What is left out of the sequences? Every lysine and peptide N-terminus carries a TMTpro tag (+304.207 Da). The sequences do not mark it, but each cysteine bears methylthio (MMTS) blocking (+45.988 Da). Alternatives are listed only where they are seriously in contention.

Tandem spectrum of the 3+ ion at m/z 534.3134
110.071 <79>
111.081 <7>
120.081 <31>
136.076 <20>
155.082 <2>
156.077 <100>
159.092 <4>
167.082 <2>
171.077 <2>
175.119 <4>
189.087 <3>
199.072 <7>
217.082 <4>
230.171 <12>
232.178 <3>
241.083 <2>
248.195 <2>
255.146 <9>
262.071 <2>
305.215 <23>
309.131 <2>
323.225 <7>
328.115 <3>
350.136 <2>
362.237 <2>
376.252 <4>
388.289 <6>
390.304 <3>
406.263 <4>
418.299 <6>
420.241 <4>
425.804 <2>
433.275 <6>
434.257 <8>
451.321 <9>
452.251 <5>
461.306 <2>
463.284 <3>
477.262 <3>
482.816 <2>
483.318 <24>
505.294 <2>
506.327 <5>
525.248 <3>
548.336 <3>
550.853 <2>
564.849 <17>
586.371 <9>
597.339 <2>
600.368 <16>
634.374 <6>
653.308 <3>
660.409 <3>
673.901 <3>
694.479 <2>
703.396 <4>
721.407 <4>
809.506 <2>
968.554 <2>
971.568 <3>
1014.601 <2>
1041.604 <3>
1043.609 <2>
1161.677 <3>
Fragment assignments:
m/z 110.071: Imm-H
m/z 120.081: Imm-F
m/z 136.076: Imm-Y
m/z 156.077: y1
m/z 255.146: y2
m/z 305.215: intact tag
m/z 350.136: internal DYA
m/z 390.304: a1
m/z 418.299: b1
m/z 425.804: b2(2+)
m/z 483.318: b3(2+)
m/z 548.336: internal KD
m/z 564.849: b4(2+)
m/z 600.368: b5(2+)
m/z 673.901: b6(2+)
Match: LKDYAFVH, probability 99%
PTMs: only the fixed ones
Error: -5.4 ppm
Matched intensity: 64%
Protein: Heterogeneous nuclear ribonucleoprotein R (HNRNPR, O43390)
Protein positions: 373-380
Measured neutral mass: 1599.918 Da

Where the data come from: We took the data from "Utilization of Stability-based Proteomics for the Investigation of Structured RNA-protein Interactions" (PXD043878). Derived from Homo sapiens. Conditions of this sample: strain: LNCaP; material: nuclear lysate. Digestion enzyme: trypsin. MS2 spectra: HCD, acquired on Orbitrap Exploris 480.